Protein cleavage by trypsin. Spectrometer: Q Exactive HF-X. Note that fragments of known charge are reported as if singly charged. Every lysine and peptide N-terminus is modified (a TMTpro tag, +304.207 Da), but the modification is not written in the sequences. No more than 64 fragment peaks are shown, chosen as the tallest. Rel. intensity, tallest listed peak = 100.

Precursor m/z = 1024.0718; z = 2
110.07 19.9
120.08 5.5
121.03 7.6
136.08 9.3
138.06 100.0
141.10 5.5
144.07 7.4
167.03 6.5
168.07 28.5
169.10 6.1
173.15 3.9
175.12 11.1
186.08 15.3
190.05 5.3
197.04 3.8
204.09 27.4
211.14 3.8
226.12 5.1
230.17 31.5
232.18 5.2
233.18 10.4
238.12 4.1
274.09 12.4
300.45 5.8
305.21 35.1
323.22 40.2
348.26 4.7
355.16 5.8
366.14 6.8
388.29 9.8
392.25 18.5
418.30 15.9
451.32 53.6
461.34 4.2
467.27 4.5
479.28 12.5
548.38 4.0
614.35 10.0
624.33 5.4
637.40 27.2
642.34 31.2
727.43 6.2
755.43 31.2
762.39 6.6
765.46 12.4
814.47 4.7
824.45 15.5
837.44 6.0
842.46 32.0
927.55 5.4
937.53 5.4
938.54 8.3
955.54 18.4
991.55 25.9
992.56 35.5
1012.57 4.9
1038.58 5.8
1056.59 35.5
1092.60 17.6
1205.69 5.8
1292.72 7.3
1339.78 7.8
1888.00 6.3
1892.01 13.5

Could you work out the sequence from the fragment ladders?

Precursor: m/z 1024.0718; charge: 2+; neutral mass: 2046.129 Da.

y ladder, starting at 19.018 for water plus a proton, read from the C-terminus:
y1 451.32: +432.30 = K(+304.21)
y2 637.40: +186.08 = W
y3 765.46: +128.06 = Q
y5 991.55: +226.09 = maybe E + P; order not shown
y6 1092.60: +101.05 = T
y7 1205.69: +113.09 = L/I
y8 1292.72: +87.03 = S
Delta (MH+ - last y): 754.42 = an unassigned stretch

Stepping through the b ions from the N-terminus, beginning from a proton (1.007):
b1 392.25: +391.24 = S with the terminal +304.21
b2 479.28: +87.03 = S
b3 642.34: +163.06 = Y
b4 755.43: +113.09 = L/I
b5 842.46: +87.03 = S
b6 955.54: +113.08 = L/I
b7 1056.59: +101.05 = T

These singly charged ions give only part of the sequence: SSYLSLT<226.09>QWK. L stands for leucine or isoleucine, which have the same mass.

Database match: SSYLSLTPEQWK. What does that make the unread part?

226.09: PE, 226.095 by calculation
Peptide mass: 2046.128 Da (calculated).

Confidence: almost certain, 99%
Explained peaks: 136.08 Imm-Y; 305.21 intact tag; 355.16 int. PEQ; 392.25 b1; 451.32 y1; 479.28 b2; 614.35 a3; 624.33 b3-H2O; 637.40 y2; 642.34 b3; 727.43 a4; 755.43 b4; 765.46 y3; 814.47 a5; 824.45 b5-H2O; 842.46 b5; 927.55 a6; 937.53 b6-H2O; 955.54 b6; 991.55 y5; 1038.58 b7-H2O; 1056.59 b7; 1092.60 y6; 1205.69 y7; 1292.72 y8